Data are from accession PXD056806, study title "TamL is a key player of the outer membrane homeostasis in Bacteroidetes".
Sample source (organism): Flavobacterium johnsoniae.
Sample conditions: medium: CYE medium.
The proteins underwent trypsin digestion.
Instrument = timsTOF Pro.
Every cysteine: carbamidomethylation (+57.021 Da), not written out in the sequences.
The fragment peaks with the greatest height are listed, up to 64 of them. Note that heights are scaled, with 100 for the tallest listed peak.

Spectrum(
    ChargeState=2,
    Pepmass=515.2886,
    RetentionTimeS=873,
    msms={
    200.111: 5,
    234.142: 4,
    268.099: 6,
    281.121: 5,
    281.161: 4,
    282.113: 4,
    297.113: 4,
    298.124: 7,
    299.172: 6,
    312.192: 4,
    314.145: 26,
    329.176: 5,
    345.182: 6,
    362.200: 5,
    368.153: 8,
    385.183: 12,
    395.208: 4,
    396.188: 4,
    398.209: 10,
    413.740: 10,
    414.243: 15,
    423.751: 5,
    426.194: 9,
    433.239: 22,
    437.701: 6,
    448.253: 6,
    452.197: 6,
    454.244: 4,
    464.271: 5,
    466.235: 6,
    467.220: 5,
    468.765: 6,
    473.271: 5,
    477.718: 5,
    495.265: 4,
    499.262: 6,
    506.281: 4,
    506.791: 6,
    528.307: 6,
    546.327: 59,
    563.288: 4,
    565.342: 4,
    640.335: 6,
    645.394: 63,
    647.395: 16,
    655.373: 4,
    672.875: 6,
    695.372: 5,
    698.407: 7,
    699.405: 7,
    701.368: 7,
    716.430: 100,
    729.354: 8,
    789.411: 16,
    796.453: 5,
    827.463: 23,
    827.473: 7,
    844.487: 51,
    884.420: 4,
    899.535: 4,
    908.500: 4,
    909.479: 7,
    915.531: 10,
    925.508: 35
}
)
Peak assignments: y2 = 234.142, y3 = 362.200, y4 = 433.239, y5 = 546.327, y6 = 645.394, y7 = 716.430, y8 = 844.487, y9 = 915.531, b3 = 314.145, b4 = 385.183, y3-NH3 = 345.182, y5-H2O = 528.307, y7-NH3 = 699.405, y8-NH3 = 827.463, y8-H2O++ = 413.740, b4-NH3 = 368.153, b5-H2O = 466.235, b5-NH3 = 467.220, p-H2O++ = 506.281, QAV internal = 299.172
Likeliest peptide: NAQAVLAQSK
Assignment confidence: 99%
Modifications: none
Bonds covered: 8 of 9
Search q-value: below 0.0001
Observed mass: 1028.563 Da